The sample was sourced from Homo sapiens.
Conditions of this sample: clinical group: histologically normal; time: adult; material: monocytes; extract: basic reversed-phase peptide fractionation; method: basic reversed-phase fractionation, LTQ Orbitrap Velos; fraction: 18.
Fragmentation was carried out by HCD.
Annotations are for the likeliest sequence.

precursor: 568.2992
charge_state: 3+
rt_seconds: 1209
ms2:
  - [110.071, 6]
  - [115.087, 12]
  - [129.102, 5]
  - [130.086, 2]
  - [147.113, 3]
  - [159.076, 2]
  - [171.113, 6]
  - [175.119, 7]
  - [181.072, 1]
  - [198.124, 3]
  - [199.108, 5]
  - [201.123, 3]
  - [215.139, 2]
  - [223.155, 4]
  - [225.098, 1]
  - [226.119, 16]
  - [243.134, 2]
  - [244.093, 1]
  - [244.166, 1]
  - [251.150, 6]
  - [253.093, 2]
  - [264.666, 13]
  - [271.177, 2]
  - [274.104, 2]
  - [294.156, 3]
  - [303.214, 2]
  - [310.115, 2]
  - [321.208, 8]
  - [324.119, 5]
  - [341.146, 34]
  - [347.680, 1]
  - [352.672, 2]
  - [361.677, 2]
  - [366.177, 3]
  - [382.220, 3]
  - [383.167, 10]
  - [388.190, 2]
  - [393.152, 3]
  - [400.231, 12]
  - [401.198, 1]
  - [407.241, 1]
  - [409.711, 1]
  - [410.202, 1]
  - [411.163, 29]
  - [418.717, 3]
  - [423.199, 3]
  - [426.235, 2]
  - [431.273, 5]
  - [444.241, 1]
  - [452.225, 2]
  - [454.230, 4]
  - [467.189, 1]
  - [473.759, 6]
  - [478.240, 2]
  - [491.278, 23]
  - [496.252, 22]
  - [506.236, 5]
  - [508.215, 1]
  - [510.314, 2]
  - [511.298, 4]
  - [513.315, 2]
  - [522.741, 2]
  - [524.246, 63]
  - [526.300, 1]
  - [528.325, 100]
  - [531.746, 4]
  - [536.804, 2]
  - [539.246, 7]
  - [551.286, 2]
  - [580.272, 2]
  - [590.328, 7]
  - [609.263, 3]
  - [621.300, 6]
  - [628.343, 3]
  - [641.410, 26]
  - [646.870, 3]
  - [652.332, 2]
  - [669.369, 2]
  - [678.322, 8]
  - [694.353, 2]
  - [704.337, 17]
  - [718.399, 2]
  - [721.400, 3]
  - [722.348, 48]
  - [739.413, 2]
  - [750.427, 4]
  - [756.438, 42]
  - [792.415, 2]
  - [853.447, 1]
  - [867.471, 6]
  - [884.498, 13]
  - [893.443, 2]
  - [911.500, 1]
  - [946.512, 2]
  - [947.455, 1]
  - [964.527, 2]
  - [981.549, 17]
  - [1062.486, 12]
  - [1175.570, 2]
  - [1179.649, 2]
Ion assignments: 110.071: Imm-H | 129.102: y1-18 | 130.086: y1-17 | 147.113: y1 | 159.076: b2 | 171.113: PT-28 internal | 198.124: PQ-28 internal | 199.108: PT internal | 223.155: HI-28 internal | 225.098: DH-28 internal | 226.119: PQ internal | 244.093: QD internal | 251.150: HI internal | 253.093: DH internal | 264.666: y4^2+ | 274.104: b3 | 303.214: y2 | 310.115: GDH internal | 321.208: y5^2+ | 341.146: PQD internal | 352.672: b7-18^2+ | 361.677: b7^2+ | 366.177: DHI internal | 382.220: PQR internal | 383.167: a4 | 393.152: b4-18 | 401.198: b8-18^2+ | 410.202: b8^2+ | 411.163: b4 | 423.199: GDHI internal | 431.273: y3 | 454.230: PQDL internal | 491.278: y8^2+ | 496.252: a5 | 506.236: b5-18 | 510.314: y4-18 | 511.298: y4-17 | 522.741: b10-18^2+ | 524.246: b5 | 528.325: y4 | 531.746: b10^2+ | 539.246: PTPQD internal | 551.286: PQDLP internal | 590.328: y10^2+ | 621.300: b6 | 641.410: y5 | 646.870: y11^2+ | 652.332: PTPQDL internal | 694.353: a7 | 704.337: b7-18 | 722.348: b7 | 739.413: y6-17 | 756.438: y6 | 792.415: y14-18^2+ | 867.471: y7-17 | 884.498: y7 | 947.455: b9 | 964.527: y8-17 | 981.549: y8 | 1062.486: b10 | 1175.570: b11 | 1179.649: y10
Assignment: TGDHIPTPQDLPQRK
Probability: 99%
Modified residues: none | Chemical formula: C73H119N23O24 | Precursor mass error: -2.4 ppm | Cleavages seen: 13 of 14